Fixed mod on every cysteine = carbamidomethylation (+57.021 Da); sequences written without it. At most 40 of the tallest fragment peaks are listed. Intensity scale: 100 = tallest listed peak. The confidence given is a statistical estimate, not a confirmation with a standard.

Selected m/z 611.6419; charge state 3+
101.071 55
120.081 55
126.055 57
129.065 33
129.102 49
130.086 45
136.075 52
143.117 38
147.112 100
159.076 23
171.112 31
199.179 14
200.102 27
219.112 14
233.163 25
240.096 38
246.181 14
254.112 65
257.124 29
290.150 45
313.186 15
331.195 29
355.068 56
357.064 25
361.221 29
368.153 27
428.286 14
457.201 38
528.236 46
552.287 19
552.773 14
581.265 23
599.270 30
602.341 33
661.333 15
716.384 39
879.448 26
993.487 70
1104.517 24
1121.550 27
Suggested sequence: [Acetyl]-TQQGAALQNYNNELVK (confidence 0.99)
Mods: acetylation on the N-terminus
Monoisotopic mass: 1831.9064 Da
Explained intensity: 61%
Bonds covered: 10 of 15
Taxon: Homo sapiens
Residues whose order the peaks leave open: T1-G4, N12-L14
Peak identities:
101.071	imm(Q)
129.065	int. GA
129.102	y1-18
130.086	y1-17
136.075	imm(Y)
147.112	y1
200.102	int. GAA
246.181	y2
254.112	b2-18
257.124	int. QQ
313.186	int. ALQ
457.201	b4
528.236	b5
552.773	y9-17^2+
581.265	b6-18
599.270	b6
602.341	y5
716.384	y6
879.448	y7
993.487	y8
1104.517	y9-17
1121.550	y9

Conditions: Sample from Homo sapiens. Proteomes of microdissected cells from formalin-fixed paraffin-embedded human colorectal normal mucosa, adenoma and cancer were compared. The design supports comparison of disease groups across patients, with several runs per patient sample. Sample details: material: colorectal tissue, microdissected cells (FFPE); clinical group: normal mucosa. Digestion: trypsin. Fragment ions were generated by HCD.